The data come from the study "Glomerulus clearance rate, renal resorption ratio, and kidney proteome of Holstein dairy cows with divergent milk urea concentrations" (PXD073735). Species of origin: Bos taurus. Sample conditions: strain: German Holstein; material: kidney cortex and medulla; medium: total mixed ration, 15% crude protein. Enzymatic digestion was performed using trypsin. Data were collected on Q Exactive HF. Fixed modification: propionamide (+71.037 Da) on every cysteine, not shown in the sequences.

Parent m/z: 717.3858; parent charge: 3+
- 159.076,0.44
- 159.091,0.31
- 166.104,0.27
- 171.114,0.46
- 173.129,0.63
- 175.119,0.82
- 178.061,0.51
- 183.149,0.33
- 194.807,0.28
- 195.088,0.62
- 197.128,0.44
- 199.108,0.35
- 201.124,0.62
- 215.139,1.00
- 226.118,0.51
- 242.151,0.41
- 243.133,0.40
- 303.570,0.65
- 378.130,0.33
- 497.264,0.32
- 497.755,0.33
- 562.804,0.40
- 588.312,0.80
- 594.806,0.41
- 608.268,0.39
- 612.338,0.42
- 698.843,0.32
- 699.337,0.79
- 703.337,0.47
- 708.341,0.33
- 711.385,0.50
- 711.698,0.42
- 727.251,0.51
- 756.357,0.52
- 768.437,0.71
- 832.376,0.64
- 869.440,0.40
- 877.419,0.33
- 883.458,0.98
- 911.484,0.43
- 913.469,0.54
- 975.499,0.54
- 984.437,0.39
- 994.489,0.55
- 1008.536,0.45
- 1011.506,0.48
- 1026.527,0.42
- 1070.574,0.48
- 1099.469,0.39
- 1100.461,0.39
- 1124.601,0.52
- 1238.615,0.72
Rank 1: ELQKELDGIIQDGVHNITK, fairly confident, 90%
Precursor error: -1.1 ppm
Share of listed intensity explained: 33%
Cleavages seen: 7 of 18
Protein match: ATP-dependent RNA helicase SUPV3L1, mitochondrial (SUPV3L1, A0AAF6DLT1)
Location: 658-676
Protein's organism: Bos taurus
Observed mass: 2149.136 Da
Stretches of unproven order: E1-L2, Q3-G8, G13-V14, H15-K19
Ions assigned: 215.139: a_2, 243.133: b_2, 497.264: y_9-H2O(2+), 497.755: y_9-NH3(2+), 562.804: y_10(2+), 612.338: y_5, 711.385: prec-H2O(3+), 711.698: prec-NH3(3+), 768.437: y_7, 883.458: y_8, 913.469: b_8, 994.489: y_9-NH3, 1008.536: b_9-H2O, 1011.506: y_9, 1026.527: b_9, 1124.601: y_10